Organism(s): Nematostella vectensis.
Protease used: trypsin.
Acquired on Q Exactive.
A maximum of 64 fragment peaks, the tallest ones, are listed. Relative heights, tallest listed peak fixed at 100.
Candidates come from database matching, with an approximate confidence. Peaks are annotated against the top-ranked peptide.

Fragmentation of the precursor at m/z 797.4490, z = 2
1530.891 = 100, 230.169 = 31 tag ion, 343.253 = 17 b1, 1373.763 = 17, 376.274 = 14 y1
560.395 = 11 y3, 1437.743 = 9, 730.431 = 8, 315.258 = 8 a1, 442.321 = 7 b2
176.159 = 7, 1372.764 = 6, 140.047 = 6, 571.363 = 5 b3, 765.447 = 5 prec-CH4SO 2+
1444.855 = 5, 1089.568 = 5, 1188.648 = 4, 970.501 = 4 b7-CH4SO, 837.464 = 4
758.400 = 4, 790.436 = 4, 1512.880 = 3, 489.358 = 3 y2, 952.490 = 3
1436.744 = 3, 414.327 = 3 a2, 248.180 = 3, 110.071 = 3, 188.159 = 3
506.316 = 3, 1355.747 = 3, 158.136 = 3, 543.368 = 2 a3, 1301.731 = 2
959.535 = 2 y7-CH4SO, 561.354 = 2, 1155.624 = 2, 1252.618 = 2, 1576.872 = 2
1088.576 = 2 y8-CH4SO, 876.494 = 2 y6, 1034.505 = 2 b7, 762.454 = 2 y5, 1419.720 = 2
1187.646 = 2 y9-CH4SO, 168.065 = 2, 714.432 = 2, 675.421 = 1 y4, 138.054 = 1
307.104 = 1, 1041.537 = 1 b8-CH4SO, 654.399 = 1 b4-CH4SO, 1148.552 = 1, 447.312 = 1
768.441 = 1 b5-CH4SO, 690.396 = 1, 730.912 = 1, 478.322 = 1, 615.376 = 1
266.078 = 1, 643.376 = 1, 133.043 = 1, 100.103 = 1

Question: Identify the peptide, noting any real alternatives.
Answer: [+229.1629]-LVEM[+15.9949]NSDALK[+229.1629]
Probability: 99%
Other candidates: none close

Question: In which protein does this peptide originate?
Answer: Uncharacterized protein (NEMVEDRAFT_v1g210881, A7SE62), residues 38 to 47.

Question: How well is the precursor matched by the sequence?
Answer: Theoretical m/z = 797.4497, thus error = -0.9 ppm.

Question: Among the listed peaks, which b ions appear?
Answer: b1, b2, b3 and b7.